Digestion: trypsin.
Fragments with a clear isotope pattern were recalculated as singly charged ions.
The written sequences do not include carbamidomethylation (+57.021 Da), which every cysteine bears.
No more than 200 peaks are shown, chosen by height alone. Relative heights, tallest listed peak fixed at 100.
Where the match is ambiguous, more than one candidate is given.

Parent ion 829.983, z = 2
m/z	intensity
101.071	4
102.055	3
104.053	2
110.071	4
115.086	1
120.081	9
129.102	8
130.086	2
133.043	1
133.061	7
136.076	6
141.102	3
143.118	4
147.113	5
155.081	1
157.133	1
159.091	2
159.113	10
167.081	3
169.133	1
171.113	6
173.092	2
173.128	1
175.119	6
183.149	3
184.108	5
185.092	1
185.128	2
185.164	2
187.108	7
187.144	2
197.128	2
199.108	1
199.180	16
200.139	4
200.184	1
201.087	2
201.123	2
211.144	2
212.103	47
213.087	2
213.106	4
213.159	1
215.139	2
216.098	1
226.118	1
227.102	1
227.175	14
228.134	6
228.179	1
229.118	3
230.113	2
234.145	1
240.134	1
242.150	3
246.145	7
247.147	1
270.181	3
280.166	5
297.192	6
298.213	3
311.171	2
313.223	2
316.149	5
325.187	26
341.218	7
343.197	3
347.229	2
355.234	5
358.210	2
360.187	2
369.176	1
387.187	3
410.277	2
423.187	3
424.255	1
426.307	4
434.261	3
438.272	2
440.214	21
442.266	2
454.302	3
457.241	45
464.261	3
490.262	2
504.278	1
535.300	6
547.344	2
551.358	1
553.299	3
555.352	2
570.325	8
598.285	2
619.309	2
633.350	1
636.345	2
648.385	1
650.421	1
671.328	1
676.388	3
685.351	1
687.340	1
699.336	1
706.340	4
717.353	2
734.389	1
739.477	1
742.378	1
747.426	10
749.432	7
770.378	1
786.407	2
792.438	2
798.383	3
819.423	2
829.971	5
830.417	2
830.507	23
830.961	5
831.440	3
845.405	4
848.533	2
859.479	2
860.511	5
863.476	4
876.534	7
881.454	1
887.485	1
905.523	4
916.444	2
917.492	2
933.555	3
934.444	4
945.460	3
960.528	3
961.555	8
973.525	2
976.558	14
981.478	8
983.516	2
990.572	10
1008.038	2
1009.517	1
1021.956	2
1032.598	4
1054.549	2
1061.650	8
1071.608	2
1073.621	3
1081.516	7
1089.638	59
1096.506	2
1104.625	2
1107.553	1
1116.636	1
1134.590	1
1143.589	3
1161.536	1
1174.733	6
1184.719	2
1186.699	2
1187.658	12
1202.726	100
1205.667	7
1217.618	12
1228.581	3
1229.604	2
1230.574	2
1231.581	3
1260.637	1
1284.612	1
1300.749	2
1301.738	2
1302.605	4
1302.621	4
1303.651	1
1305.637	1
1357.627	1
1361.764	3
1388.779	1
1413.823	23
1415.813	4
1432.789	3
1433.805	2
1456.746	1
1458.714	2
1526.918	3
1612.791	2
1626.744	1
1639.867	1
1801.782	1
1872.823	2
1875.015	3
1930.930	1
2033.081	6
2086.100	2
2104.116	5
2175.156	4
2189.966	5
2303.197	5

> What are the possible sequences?
1) LLAGVTIAHGGVLPNIN (confidence 0.99)

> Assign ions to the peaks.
{"110.07": "H immonium", "133.06": "y1", "157.13": "internal-LA-CO", "173.13": "internal-VT-CO", "183.15": "internal-LP-CO", "184.11": "internal-PN-CO", "185.13": "internal-LA", "185.16": "internal-VL-CO", "187.14": "internal-TI-CO", "197.13": "internal-TI-H2O", "199.18": "a2", "200.18": "a2 isotope", "201.12": "internal-VT", "211.14": "internal-LP", "212.10": "internal-PN", "213.11": "internal-PN isotope", "213.16": "internal-VL", "215.14": "internal-TI", "227.18": "b2", "228.13": "y2-H2O", "228.18": "b2 isotope", "229.12": "y2-NH3", "242.15": "internal-LAG", "246.15": "y2", "247.15": "y2 isotope", "270.18": "internal-GVL", "298.21": "b3", "325.19": "internal-LPN", "341.22": "internal-LAGV", "355.23": "b4", "360.19": "y3", "424.26": "internal-VLPN", "426.31": "a5", "438.27": "internal-LPNI", "440.21": "y4-NH3", "454.30": "b5", "457.24": "y4", "553.30": "y5-NH3", "555.35": "b6", "570.33": "y5", "650.42": "b7-H2O", "739.48": "b8", "848.53": "a9", "876.53": "b9", "933.56": "b10", "990.57": "b11", "1061.65": "a12", "1089.64": "b12", "1104.63": "y11", "1174.73": "a13", "1184.72": "b13-H2O", "1187.66": "y12-H2O", "1202.73": "b13", "1205.67": "y12", "1361.76": "y14", "1413.82": "b15", "1432.79": "y15", "1433.81": "y15 isotope", "1526.92": "b16"}